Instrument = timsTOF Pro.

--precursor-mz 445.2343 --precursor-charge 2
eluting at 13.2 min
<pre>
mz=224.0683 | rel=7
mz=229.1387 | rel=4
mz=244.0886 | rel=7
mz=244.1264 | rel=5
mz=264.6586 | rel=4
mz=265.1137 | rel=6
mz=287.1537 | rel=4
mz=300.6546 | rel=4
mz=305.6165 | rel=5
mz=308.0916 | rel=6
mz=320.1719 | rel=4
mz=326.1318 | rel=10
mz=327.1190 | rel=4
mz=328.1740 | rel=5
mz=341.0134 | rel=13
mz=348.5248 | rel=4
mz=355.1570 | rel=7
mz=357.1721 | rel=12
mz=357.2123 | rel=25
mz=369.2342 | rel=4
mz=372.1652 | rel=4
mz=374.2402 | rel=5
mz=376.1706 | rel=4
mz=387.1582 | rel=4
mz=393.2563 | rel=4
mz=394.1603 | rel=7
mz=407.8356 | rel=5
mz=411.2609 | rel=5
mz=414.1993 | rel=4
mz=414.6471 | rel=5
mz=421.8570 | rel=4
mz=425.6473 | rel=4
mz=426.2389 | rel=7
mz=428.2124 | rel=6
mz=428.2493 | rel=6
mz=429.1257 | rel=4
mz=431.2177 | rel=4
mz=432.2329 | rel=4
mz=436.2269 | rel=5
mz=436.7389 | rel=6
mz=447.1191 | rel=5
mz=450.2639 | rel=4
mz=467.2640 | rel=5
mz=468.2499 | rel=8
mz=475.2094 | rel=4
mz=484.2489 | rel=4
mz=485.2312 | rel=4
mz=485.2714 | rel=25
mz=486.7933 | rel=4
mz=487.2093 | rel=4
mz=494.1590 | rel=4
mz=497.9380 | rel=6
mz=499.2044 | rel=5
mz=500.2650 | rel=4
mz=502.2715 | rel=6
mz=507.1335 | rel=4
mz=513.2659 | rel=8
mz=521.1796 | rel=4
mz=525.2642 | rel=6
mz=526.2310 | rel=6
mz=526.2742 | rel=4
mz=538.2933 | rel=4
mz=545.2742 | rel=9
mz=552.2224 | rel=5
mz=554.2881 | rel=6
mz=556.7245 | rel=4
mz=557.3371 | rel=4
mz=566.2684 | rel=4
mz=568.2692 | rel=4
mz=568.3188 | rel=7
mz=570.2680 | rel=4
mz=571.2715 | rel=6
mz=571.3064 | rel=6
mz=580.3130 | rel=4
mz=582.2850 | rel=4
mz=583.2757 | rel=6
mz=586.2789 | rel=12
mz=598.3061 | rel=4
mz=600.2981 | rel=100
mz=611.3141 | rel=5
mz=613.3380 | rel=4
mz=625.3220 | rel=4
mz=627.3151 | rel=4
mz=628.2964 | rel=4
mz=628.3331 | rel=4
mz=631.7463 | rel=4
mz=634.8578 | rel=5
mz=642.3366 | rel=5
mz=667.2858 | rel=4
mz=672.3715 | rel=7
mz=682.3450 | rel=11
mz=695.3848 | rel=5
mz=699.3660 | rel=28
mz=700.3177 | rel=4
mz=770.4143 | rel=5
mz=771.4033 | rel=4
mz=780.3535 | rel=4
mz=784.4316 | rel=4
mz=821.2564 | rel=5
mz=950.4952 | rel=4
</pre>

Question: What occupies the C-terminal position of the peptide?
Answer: Threonine (T).

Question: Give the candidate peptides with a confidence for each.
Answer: DKIQDVAT
Match confidence: high

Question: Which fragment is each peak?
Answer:
m/z 244.1264: b2+
m/z 300.6546: b5++
m/z 357.2123: b3+
m/z 414.1993: internal QDVA
m/z 436.2269: precursor-H2O++
m/z 467.2640: b4-H2O+
m/z 468.2499: b4-NH3+
m/z 485.2714: b4+
m/z 582.2850: b5-H2O+
m/z 583.2757: b5-NH3+
m/z 600.2981: b5+
m/z 628.3331: y6-H2O+
m/z 682.3450: b6-NH3+
m/z 699.3660: b6+

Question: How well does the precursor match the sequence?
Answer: Calc. m/z 445.2349, error -1.4 ppm.

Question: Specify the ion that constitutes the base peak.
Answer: m/z 600.2981 is b5+: the first 5 residues (DKIQD), charge 1+.

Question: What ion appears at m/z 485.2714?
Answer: What appears at m/z 485.2714 is b4+, namely the first 4 residues (DKIQ), charge 1+.

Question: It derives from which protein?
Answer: Embryonic protein DC-8-like (LOC101509550, A0A1S2YPX2, Cicer arietinum), residues 372 to 379.